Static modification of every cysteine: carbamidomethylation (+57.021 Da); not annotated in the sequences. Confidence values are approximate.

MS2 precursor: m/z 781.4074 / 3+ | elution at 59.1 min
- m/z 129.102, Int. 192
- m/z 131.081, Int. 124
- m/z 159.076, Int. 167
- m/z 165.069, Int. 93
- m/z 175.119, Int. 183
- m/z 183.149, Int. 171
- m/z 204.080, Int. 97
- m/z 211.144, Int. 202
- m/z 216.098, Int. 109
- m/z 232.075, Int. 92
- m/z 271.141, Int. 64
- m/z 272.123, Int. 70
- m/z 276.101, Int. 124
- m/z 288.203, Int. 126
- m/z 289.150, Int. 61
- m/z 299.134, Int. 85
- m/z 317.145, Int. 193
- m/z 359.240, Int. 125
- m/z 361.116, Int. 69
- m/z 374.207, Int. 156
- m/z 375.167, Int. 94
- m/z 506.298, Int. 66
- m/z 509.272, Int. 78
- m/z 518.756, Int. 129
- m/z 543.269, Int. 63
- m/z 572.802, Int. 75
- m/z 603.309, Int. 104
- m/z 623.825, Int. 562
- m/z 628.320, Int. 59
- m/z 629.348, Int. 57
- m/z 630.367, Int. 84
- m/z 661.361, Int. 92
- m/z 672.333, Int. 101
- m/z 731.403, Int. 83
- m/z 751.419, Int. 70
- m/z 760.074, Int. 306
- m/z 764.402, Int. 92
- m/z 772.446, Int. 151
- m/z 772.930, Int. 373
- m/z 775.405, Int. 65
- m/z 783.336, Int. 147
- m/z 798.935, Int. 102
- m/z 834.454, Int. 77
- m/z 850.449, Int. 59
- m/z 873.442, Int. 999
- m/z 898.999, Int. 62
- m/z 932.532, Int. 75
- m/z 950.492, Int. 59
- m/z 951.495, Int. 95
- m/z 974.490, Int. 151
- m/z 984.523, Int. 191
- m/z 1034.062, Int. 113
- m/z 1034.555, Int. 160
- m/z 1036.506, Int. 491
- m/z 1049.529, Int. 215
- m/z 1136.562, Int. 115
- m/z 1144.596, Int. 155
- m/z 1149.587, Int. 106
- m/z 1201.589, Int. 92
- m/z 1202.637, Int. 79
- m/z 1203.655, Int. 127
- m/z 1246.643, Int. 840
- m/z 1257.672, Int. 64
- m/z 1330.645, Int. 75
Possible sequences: {"M[Oxidation]QVGDKAPEILGINEKGEEIR": "secure, 99%"}
Monoisotopic mass: 2341.1948 Da
Intensity explained: 24%
Bond coverage: 12 of 20
Protein's organism: Bacteroides intestinalis
Residues the ladder does not order: M1-Q2, G4-K6, P8-I10, N14-E15, G17-E19
Peak assignments:
175.119	y1
288.203	y2
603.309	y5
731.403	y6
974.490	y8
1144.596	y10
572.802	y10 2+
1257.672	y11
629.348	y11 2+
798.935	y14 2+
834.454	y15 2+
984.523	y18 2+
1034.062	y19 2+
276.101	b2
375.167	b3
543.269	b10 2+
628.320	b12 2+
760.074	precursor-CH4SO 3+
775.405	precursor-H2O 3+
1034.555	y19 2+ 13C
Probably mixed in: SAGTPIYPDANSTLR (2+, m/z 781.89): b2 159.076, b3 216.098, b4 317.145, y6 661.361, y8 873.442, y9 1036.506, y10 1149.587, y11 1246.643

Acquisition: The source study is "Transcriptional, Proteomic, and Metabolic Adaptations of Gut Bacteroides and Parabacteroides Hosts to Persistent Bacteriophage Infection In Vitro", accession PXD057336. Protein digestion was performed with trypsin. For these measurements the instrument was Orbitrap Exploris 480 and fragmentation was done by HCD.